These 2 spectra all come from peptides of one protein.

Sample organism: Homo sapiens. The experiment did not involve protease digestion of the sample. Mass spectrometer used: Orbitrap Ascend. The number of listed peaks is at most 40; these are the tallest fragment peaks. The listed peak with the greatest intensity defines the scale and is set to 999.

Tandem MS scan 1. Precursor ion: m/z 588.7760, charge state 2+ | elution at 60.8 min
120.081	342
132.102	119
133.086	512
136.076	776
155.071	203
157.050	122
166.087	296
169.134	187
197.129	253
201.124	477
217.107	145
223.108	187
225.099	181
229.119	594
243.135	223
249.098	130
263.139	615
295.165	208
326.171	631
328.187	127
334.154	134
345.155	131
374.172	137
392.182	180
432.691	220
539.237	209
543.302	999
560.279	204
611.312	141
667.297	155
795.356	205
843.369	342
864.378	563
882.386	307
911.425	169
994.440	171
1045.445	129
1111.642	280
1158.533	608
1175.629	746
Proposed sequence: SHWQQQSYL (prob. 99%)
Peaks accounted for: 136.076 Y immonium, 864.378 b7-H2O+, 882.386 b7+, 432.691 b7-H2O++, 539.237 b4+, 295.165 y2+, 795.356 b6+, 225.099 b2+, 667.297 b5+, 334.154 b5++, 1045.445 b8+, 132.102 y1+

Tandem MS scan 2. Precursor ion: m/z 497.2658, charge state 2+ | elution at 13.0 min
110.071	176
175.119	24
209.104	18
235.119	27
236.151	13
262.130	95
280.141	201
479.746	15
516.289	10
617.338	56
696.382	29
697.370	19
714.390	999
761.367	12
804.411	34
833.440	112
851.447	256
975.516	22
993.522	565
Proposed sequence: AAHPTNVQR (prob. 99%)
Peaks accounted for: 714.390 y6+, 993.522 parent+, 851.447 y7+, 280.141 b3+, 110.071 H immonium, 833.440 y7-H2O+, 262.130 b3-H2O+, 617.338 y5+, 696.382 y6-H2O+, 235.119 int. HP, 175.119 y1+, 697.370 y6-NH3+, 209.104 int. AH, 516.289 y4+

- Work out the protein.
  Catenin beta-1 (CTNNB1, P35222).

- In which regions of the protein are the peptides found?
  SHWQQQSYL (23-31), AAHPTNVQR (116-124).

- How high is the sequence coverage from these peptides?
  They account for 18 of the protein's 781 residues (2%).